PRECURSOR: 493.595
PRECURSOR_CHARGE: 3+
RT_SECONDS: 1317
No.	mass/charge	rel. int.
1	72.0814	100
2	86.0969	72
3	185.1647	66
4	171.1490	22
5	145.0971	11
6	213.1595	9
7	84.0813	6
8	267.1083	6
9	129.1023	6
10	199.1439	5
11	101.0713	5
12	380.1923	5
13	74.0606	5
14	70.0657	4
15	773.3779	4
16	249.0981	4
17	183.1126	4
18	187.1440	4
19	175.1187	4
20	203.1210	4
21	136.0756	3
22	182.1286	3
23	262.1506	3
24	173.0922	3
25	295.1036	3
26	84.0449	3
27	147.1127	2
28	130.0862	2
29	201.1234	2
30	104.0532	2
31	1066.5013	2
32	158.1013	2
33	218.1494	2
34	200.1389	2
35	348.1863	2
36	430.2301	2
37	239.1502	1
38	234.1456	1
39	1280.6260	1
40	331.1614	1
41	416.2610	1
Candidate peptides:
  VVTLGAYNRNESR - 90%
Chemical formula: C62H103N21O21
Intensity explained: 58%
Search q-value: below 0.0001
Precursor neutral mass: 1477.763 Da
Order taken from the database: T3-L4, G5-E11
Marked peaks: 72.0814 [imm(V)]; 86.0969 [imm(L/I)]; 171.1490 [a2]; 199.1439 [b2]; 74.0606 [imm(T)]; 183.1126 [int VT-18]; 175.1187 [y1]; 136.0756 [imm(Y)]; 262.1506 [y2]; 84.0449 [imm(E-18)]; 201.1234 [int VT]; 1066.5013 [y9]; 1280.6260 [y11]

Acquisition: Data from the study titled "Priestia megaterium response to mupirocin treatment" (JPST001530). Biological source: Priestia megaterium NBRC 15308 = ATCC 14581. Sample conditions: strain: NBRC 15308 (ATCC 14581). Digestion protease: trypsin. The mass spectrometer was Q Exactive.